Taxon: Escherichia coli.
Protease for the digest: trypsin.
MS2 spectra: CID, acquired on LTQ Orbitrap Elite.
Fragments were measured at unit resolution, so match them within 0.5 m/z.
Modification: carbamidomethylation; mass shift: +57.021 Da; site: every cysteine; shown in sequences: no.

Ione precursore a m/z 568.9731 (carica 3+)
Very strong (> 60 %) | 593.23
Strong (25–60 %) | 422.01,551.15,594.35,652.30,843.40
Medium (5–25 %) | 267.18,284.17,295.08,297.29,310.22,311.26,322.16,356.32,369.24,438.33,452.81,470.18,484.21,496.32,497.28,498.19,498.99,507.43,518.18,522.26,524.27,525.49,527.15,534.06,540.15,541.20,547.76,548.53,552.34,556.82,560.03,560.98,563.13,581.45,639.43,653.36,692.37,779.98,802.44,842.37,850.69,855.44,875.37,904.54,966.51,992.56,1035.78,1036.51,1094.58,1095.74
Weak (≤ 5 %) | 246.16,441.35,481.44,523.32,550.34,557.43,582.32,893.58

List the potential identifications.
KINPAGAPTYVPGEYK 99%

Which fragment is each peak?
593.23 y5, 652.30 b7, 594.35 y5 13C, 310.22 y2, 556.82 b11++, 692.37 y6, 653.36 b7 13C, 527.15 y9++, 581.45 b6, 547.76 b11-H2O++, 297.29 y5++, 507.43 b10++, 356.32 b3, 496.32 y4, 1094.58 b11-H2O, 855.44 y7, 850.69 b9, 1095.74 b11-H2O 13C, 524.27 b5, 582.32 b6 13C

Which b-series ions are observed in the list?
b3, b5, b6, b7, b9, b10 and b11.

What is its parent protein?
Trigger factor (tig, P0A851), residues 83 to 98.

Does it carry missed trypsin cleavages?
Number missed: 1, directly after K1.